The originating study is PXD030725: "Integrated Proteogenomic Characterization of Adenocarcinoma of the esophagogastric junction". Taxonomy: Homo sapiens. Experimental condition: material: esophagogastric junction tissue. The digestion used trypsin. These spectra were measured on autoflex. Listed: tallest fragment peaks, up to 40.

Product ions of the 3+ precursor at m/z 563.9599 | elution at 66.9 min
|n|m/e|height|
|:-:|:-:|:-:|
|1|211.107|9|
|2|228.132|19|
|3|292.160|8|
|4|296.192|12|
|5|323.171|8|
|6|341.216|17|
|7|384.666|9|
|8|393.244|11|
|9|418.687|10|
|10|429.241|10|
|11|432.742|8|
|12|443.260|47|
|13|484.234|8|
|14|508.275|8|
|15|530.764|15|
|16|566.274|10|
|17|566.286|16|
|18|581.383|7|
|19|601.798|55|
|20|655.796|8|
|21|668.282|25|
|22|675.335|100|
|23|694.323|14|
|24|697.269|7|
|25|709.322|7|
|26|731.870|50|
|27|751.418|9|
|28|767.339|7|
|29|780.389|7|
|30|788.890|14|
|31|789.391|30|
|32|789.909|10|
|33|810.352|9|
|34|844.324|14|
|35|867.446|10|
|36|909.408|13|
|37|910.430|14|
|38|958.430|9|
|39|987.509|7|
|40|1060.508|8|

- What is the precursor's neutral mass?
  1688.858 Da. Working: subtract the proton mass 1.00728 from the m/z, then multiply by 3.

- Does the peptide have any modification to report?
  No, none.

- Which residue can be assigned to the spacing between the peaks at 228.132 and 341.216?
  With a residue mass of 113.084, leucine or isoleucine (L/I) matches the gap of 113.084.

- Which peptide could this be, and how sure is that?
  LNLFAAGHDGGMIVFK
Conf.: confident
Other contenders: none found

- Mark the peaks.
  393.244 (y3); 751.418 (y7); 1060.508 (y10); 530.764 (y10++); 566.286 (y11++); 601.798 (y12++); 675.335 (y13++); 731.870 (y14++); 788.890 (y15++); 228.132 (b2); 341.216 (b3); 780.389 (y15-NH3++); 211.107 (b2-NH3)

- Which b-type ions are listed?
  b2 and b3.

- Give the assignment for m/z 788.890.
  m/z 788.890 is labelled y15++, which refers to the last 15 residues (NLFAAGHDGGMIVFK), charge 2+.

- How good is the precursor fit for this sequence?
  Since the calculated m/z is 563.9642, the error works out to -7.7 ppm.

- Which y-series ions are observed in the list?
  y3, y7, y10, y11, y12, y13, y14 and y15.